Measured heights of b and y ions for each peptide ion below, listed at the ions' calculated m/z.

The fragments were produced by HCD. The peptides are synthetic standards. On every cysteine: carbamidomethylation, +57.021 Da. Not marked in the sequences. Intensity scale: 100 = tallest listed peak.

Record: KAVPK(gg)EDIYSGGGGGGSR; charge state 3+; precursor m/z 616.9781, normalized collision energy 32
175.119 / 3 <y1>
200.139 / 4 <b2>
274.133 / 1 <y7++>
299.208 / 37 <b3>
302.644 / 2 <y8++>
319.172 / 2 <y3>
346.160 / 3 <y9++>
376.194 / 4 <y4>
396.261 / 2 <b4>
427.691 / 2 <y10++>
433.215 / 9 <y5>
441.738 / 1 <b7++>
490.237 / 14 <y6>
498.280 / 2 <b8++>
547.258 / 28 <y7>
604.280 / 68 <y8>
638.398 / 2 <b5>
691.312 / 100 <y9>
727.337 / 2 <y14++>
775.863 / 27 <y15++>
854.375 / 39 <y10>
882.468 / 13 <b7>
967.459 / 3 <y11>
995.552 / 17 <b8>
1082.486 / 4 <y12>
1158.615 / 4 <b9>
1211.529 / 4 <y13>

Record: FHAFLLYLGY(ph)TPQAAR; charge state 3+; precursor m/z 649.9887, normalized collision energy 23
246.156 / 3 <y2>
271.656 / 11 <y5++>
317.193 / 9 <y3>
322.180 / 9 <y6++>
446.739 / 5 <b7++>
472.205 / 27 <y8++>
528.747 / 46 <y9++>
542.305 / 44 <y5>
610.279 / 10 <y10++>
616.324 / 14 <b5>
643.352 / 13 <y6>
729.408 / 42 <b6>
886.382 / 23 <y7>
892.472 / 73 <b7>
943.403 / 100 <y8>
1005.556 / 23 <b8>
1056.487 / 17 <y9>
1062.577 / 3 <b9>

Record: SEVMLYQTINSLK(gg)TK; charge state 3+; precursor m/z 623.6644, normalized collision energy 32
147.113 / 15 <y1>
217.082 / 96 <b2>
248.160 / 12 <y2>
316.150 / 37 <b3>
447.191 / 9 <b4>
490.298 / 36 <y3>
560.275 / 17 <b5>
603.382 / 15 <y4>
655.359 / 7 <y10++>
690.414 / 27 <y5>
711.901 / 6 <y11++>
723.338 / 7 <b6>
804.457 / 100 <y6>
917.541 / 25 <y7>
1018.589 / 47 <y8>
1309.711 / 13 <y10>

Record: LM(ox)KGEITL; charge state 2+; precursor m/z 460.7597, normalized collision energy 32
132.102 / 81 <y1>
233.150 / 100 <y2>
261.127 / 26 <b2>
288.147 / 4 <b5++>
344.689 / 4 <b6++>
389.222 / 7 <b3>
395.212 / 11 <b7++>
446.243 / 4 <b4>
575.286 / 61 <b5>
660.393 / 32 <y6>
688.370 / 35 <b6>
789.417 / 18 <b7>
807.428 / 18 <y7>

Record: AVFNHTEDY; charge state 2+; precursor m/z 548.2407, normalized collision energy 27
171.113 / 74 <b2>
182.081 / 74 <y1>
297.108 / 45 <y2>
318.181 / 3 <b3>
400.190 / 3 <b7++>
457.704 / 7 <b8++>
463.188 / 16 <y7++>
512.722 / 5 <y8++>
527.198 / 2 <y4>
569.283 / 8 <b5>
664.257 / 17 <y5>
670.331 / 7 <b6>
778.300 / 15 <y6>
799.373 / 18 <b7>
914.400 / 45 <b8>
925.369 / 100 <y7>
1024.437 / 5 <y8>

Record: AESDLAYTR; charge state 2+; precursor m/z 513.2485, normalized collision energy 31
175.119 / 6 <y1>
201.087 / 41 <b2>
276.167 / 8 <y2>
288.119 / 4 <b3>
312.179 / 3 <y5++>
403.146 / 5 <b4>
439.230 / 22 <y3>
510.267 / 46 <y4>
623.351 / 36 <y5>
738.378 / 22 <y6>
825.410 / 100 <y7>
954.453 / 5 <y8>

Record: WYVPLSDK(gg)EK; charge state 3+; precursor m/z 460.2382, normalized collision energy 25
147.113 / 22 <y1>
259.650 / 4 <y3++>
276.155 / 7 <y2>
317.164 / 4 <y4++>
350.150 / 22 <b2>
360.680 / 18 <y5++>
417.222 / 3 <y6++>
449.218 / 41 <b3>
465.748 / 41 <y7++>
515.282 / 17 <y8++>
518.293 / 25 <y3>
546.271 / 29 <b4>
552.280 / 5 <b8++>
633.320 / 41 <y4>
659.355 / 10 <b5>
720.352 / 100 <y5>
833.436 / 5 <y6>
930.489 / 12 <y7>

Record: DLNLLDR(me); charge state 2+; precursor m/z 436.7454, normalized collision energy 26
189.135 / 14 <y1>
229.118 / 30 <b2>
304.162 / 19 <y2>
322.690 / 2 <y5++>
343.161 / 24 <b3>
417.246 / 57 <y3>
456.245 / 5 <b4>
530.330 / 38 <y4>
644.373 / 100 <y5>